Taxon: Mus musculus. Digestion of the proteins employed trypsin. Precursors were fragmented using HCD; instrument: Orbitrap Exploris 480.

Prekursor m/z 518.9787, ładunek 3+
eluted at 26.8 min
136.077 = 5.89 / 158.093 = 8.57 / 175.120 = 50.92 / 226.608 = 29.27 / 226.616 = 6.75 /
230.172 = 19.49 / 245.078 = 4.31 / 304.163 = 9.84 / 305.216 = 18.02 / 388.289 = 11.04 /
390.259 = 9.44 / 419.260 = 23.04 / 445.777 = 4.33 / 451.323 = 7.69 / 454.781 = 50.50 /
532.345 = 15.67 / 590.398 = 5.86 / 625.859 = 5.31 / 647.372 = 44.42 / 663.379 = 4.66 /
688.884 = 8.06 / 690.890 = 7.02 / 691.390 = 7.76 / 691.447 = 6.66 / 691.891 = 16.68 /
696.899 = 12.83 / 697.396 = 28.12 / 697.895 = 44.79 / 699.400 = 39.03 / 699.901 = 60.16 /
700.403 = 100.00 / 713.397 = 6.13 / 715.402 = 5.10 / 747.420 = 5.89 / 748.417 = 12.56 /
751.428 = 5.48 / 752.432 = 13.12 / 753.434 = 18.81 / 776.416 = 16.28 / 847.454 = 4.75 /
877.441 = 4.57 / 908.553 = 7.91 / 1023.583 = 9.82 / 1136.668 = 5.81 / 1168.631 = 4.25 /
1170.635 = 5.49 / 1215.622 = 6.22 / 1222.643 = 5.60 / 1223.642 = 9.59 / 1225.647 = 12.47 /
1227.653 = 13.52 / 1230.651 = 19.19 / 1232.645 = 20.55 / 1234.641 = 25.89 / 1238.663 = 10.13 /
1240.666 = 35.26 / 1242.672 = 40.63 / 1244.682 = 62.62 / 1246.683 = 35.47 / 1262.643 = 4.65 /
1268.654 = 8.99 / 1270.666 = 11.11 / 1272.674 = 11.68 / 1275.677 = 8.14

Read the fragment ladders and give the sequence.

Precursor neutral mass is 1553.914 Da (m/z 518.9787, charge state 3+).

y-ion ladder, read starting at the C-terminus, from H2O plus a proton (19.018):
y1 175.120: +156.102 = R
y(n) 908.553: +733.433 = an unread stretch
y(n) 1023.583: +115.030 = D
y(n) 1136.668: +113.085 = L/I
From the end of the y ladder to the whole peptide (MH+): 418.25 = N with the terminal +304.21

b series, N-terminal end first, starting from the mass of a proton (1.007):
b1 419.260: +418.253 = N with the terminal +304.21
b2 532.345: +113.085 = L/I
b3 647.372: +115.027 = D
b4 776.416: +129.044 = E
b5 847.454: +71.038 = A
From the end of the b ladder to the whole peptide (MH+, less water): 689.46 = an unread stretch

Joining the ladders at b 847.454 and y 175.120: 533.35 = possibly K(+304.21) + T (order not shown)

Result: (+304.21)-NLDEA[533.35 Da]R, incomplete where a mass is shown. Each L may be isoleucine.

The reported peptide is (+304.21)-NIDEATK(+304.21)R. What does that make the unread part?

- TK(+304.21): calculated 533.350, observed 533.35
Its calculated mass is 1553.902 Da, and the precursor gives 1553.914.

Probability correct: 99%
Explained peaks: 175.120 y1; 390.259 y4++; 908.553 y5; 454.781 y5++; 1023.583 y6; 1136.668 y7; 419.260 b1; 532.345 b2; 647.372 b3; 776.416 b4; 847.454 b5; 158.093 y1-NH3; 590.398 y2-NH3; 691.447 y3-NH3; 445.777 y5-H2O++; 748.417 a4; 305.216 tag ion